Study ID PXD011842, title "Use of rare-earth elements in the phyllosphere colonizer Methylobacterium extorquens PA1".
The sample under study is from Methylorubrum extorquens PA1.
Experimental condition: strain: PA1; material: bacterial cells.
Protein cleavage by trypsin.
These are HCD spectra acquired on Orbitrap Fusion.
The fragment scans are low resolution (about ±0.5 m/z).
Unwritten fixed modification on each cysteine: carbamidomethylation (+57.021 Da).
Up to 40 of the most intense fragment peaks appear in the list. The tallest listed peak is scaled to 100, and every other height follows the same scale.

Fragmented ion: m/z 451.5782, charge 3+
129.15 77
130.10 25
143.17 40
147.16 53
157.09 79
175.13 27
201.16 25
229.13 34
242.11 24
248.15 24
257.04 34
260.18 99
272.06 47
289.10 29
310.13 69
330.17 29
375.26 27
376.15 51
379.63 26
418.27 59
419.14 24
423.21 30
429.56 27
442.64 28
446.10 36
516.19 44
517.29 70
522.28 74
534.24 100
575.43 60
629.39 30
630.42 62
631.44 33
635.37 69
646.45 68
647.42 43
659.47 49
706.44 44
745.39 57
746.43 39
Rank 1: HSPPDLAIFDIK (very high)
Modifications: none | Elemental formula: C63H97N15O18 | Precursor error: -0.6 ppm | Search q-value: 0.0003 | Organism: Methylorubrum extorquens | Order not shown by the fragments: H1-D5
Labelled peaks:
129.15 77 y1-18
130.10 25 unknown
143.17 40 unknown
147.16 53 y1
157.09 79 unknown
175.13 27 unknown
201.16 25 unknown
229.13 34 unknown
242.11 24 y2-18
248.15 24 unknown
257.04 34 unknown
260.18 99 y2
272.06 47 unknown
289.10 29 unknown
310.13 69 unknown
330.17 29 unknown
375.26 27 y3
376.15 51 unknown
379.63 26 unknown
418.27 59 unknown
419.14 24 unknown
423.21 30 unknown
429.56 27 unknown
442.64 28 unknown
446.10 36 unknown
516.19 44 y9^2 or b5-18
517.29 70 unknown
522.28 74 y4
534.24 100 b5
575.43 60 unknown
629.39 30 b6-18
630.42 62 unknown
631.44 33 unknown
635.37 69 y5
646.45 68 unknown
647.42 43 unknown
659.47 49 unknown
706.44 44 y6
745.39 57 unknown
746.43 39 unknown